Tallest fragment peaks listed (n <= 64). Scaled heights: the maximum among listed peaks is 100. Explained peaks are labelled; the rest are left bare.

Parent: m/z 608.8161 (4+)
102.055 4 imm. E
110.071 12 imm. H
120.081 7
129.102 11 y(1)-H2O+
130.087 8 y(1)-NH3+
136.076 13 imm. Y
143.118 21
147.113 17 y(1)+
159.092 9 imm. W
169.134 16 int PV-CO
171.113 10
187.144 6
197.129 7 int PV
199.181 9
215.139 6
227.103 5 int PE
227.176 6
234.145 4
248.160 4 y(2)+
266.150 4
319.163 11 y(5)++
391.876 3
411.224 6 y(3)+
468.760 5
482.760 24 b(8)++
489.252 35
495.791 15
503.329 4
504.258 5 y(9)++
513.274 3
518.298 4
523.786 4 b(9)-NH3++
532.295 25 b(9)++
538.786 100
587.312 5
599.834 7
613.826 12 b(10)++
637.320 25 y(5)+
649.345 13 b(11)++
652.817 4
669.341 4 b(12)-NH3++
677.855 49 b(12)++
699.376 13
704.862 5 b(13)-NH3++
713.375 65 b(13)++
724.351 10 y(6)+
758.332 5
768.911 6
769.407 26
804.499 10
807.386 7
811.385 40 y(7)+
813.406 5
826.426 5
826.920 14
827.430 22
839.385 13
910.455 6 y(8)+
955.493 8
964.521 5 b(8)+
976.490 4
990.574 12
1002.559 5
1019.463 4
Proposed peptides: {"QTARLWAHVYAGAPVSSPEYTK": "99%"}
Modifications: none
Formula: C111H166N30O32
Share of listed intensity explained: 50%
Backbone bonds with an ion: 13 of 21
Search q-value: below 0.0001
Organism: Mus musculus
Measured neutral mass: 2431.235 Da
Order not fixed by the main ion series: Q1-H8, P18-E19

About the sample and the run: This one is from Mus musculus. Experimental condition: strain: C57BL/10J; extract: SDS lysate, MED FASP LysC and trypsin digest. The proteins had been digested by trypsin. These are HCD spectra acquired on Q Exactive HF.